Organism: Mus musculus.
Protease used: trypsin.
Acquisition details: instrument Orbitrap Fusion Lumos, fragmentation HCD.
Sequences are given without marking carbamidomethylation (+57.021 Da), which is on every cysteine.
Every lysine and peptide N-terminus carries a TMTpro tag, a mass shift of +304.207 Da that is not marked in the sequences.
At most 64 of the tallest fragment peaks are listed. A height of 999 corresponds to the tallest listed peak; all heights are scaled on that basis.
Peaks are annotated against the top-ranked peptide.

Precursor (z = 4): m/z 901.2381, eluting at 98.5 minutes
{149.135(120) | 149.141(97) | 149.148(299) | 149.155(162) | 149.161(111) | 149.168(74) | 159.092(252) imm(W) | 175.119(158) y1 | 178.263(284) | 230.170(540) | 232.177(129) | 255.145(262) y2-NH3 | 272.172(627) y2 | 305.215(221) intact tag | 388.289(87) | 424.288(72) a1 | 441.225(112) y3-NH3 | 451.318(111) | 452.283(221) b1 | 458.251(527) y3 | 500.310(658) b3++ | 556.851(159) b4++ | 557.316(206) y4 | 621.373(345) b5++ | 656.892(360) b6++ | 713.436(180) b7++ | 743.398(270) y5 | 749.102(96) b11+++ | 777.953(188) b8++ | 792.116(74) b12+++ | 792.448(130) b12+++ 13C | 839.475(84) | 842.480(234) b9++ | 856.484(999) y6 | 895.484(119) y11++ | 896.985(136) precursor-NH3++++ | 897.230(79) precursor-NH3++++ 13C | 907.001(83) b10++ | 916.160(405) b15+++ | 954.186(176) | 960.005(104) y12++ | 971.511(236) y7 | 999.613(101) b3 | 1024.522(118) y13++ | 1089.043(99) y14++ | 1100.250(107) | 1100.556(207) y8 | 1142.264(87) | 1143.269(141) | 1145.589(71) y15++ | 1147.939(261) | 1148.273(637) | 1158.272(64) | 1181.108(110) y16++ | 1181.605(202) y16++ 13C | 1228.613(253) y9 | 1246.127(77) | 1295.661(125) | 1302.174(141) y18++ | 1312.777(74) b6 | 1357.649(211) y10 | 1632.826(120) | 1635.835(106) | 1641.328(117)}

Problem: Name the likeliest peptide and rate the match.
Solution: FKDLEALEEEKEQEDLWVWPR 0.99